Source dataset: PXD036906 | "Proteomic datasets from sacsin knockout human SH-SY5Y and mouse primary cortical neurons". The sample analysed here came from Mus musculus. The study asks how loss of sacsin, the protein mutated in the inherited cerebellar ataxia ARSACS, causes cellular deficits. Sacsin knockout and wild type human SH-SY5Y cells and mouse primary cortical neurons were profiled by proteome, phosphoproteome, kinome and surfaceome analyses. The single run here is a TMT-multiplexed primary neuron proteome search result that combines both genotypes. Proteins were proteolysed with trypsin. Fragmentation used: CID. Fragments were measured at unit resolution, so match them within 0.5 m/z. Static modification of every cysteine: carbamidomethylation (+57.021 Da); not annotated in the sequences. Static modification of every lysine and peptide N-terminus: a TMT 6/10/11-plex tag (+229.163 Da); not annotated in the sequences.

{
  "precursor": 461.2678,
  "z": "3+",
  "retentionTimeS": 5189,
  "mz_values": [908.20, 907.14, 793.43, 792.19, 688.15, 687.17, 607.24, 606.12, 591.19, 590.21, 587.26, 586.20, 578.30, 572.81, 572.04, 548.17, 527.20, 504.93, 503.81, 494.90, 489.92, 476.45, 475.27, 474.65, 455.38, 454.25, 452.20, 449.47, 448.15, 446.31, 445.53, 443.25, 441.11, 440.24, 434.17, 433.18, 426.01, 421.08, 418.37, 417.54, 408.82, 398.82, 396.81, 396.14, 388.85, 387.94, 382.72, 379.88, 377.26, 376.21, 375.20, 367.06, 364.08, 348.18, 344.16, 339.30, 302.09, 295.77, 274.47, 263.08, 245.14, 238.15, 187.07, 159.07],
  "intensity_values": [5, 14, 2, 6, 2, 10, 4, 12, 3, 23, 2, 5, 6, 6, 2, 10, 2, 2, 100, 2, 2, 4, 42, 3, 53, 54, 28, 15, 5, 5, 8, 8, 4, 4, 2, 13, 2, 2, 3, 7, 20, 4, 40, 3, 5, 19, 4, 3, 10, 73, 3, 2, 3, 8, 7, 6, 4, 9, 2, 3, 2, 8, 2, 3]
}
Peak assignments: 376.21 -> y1; 475.27 -> y2; 238.15 -> y2++; 590.21 -> y3; 295.77 -> y3++; 606.12 -> b3; 792.19 -> b4; 396.81 -> b4++; 907.14 -> b5; 454.25 -> b5++; 503.81 -> b6++; 578.30 -> a3; 159.07 -> immonium W; 377.26 -> y1 isotope; 476.45 -> y2 isotope; 591.19 -> y3 isotope; 607.24 -> b3 isotope; 908.20 -> b5 isotope
Potential peptides: {"VYNWDVK": 0.99}
Elemental formula: C60[13C]8H102N12[15N]2O16
Monoisotopic mass: 1380.7807 Da
Precursor mass error: +0.6 ppm
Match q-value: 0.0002
Species: Mus musculus
Order not fixed by the main ion series: V1-N3